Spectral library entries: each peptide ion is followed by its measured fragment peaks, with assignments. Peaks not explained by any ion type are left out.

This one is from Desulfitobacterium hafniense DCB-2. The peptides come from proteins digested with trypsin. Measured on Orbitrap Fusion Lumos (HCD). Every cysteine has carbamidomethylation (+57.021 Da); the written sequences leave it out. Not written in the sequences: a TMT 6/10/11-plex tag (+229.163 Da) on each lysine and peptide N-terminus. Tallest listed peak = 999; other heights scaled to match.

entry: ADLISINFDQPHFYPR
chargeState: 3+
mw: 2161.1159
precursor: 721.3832
mz_values: [101.071, 110.071, 120.081, 173.129, 175.119, 201.124, 207.124, 230.171, 234.124, 235.119, 255.146, 257.140, 262.119, 263.103, 272.172, 285.135, 301.208, 360.186, 377.147, 382.189, 408.713, 416.236, 418.210, 435.236, 501.326, 529.320, 545.253, 582.305, 614.410, 642.405, 701.442, 711.426, 719.365, 729.437, 814.525, 816.417, 824.511, 842.522, 927.450, 944.476, 956.564, 1059.504, 1206.572, 1218.659, 1320.615]
intensity_values: [53, 145, 359, 154, 219, 84, 122, 155, 104, 452, 254, 59, 96, 51, 299, 89, 59, 198, 66, 116, 46, 760, 55, 228, 97, 999, 50, 456, 111, 684, 111, 530, 243, 881, 50, 744, 106, 130, 235, 272, 223, 203, 102, 121, 138]
label: ["Q immonium", "H immonium", "F immonium", "int. IS-CO", "y1", "int. IS", "int. PH-CO", "whole tag", "int. NF-CO", "int. PH", "y2-NH3", "int. HF-CO", "int. NF", "int. FD", "y2", "int. HF", "b1", "y5++", "int. NFD", "int. PHF", "y6++", "b2", "y3-NH3", "y3", "a3", "b3", "int. PHFY", "y4", "a4", "b4", "a5", "b5-H2O", "y5", "b5", "a6", "y6", "b6-H2O", "b6", "y7-NH3", "y7", "b7", "y8", "y9", "b9", "y10"]
Probability: 0.99

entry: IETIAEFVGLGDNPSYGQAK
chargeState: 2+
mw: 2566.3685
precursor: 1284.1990
mz_values: [120.081, 136.076, 201.088, 230.171, 315.260, 343.256, 348.156, 376.277, 444.304, 447.315, 472.299, 533.237, 545.351, 555.336, 573.346, 575.373, 632.395, 658.435, 668.422, 686.430, 729.472, 757.468, 795.458, 858.516, 882.492, 886.510, 961.530, 979.542, 1005.583, 1033.578, 1076.569, 1077.567, 1093.585, 1104.647, 1105.656, 1132.646, 1133.650, 1189.670, 1208.616, 1265.635, 1302.756, 1435.739, 1436.743, 1474.807]
intensity_values: [31, 33, 29, 999, 293, 294, 32, 387, 123, 278, 609, 35, 148, 115, 770, 126, 422, 173, 103, 587, 35, 548, 242, 129, 64, 876, 46, 521, 139, 467, 30, 33, 205, 32, 41, 200, 222, 177, 43, 129, 36, 118, 164, 43]
label: ["F immonium", "Y immonium", "int. AE", "whole tag", "a1", "b1", "int. AEF", "y1", "a2", "y2", "b2", "int. PSYGQ", "a3", "b3-H2O", "b3", "y3", "y4", "a4", "b4-H2O", "b4", "a5", "b5", "y5", "a6", "y6", "b6", "y7-H2O", "y7", "a7", "b7", "y8-NH3", "y8-NH3 M+1", "y8", "a8", "a8 M+1", "b8", "b8 M+1", "b9", "y9", "y10", "b10", "y12", "y12 M+1", "b12"]
Probability: 0.99